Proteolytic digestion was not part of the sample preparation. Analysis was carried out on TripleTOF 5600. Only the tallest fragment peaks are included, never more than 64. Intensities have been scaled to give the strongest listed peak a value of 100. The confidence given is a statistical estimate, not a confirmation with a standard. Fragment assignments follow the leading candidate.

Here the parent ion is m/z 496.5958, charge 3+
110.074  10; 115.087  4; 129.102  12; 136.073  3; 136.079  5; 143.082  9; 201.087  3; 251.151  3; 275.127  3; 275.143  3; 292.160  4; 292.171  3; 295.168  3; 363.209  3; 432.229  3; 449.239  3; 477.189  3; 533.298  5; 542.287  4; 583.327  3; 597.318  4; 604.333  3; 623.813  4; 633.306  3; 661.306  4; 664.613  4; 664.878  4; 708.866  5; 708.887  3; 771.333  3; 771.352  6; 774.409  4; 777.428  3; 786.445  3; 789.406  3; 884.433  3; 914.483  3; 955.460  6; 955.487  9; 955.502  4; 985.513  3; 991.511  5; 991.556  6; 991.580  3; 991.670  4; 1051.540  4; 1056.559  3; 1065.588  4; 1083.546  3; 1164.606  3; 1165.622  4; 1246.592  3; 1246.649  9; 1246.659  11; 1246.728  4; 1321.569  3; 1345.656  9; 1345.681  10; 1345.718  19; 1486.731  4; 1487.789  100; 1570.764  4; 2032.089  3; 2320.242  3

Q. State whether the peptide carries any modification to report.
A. No reportable modification.

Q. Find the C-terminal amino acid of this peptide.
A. Tyrosine (Y).

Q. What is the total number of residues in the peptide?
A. Number of residues: 13.

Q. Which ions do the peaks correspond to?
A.
- 295.168: y2
- 432.229: y3
- 771.333: y6
- 884.433: y7
- 955.460: y8
- 1083.546: y9
- 542.287: y9^2
- 1246.649: y10
- 623.813: y10^2
- 1345.681: y11
- 449.239: y11^3
- 708.866: y12^2
- 143.082: b2
- 533.298: b5
- 604.333: b6
- 1056.559: b10
- 597.318: b11^2
- 1065.588: y9-H2O
- 786.445: b8-H2O
- 115.087: a2
- 363.209: int. YKA
- 477.189: int. SDHH
- 110.074: imm(H)
- 136.073: imm(Y)

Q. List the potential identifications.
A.
- AAVYKALSDHHIY | very strong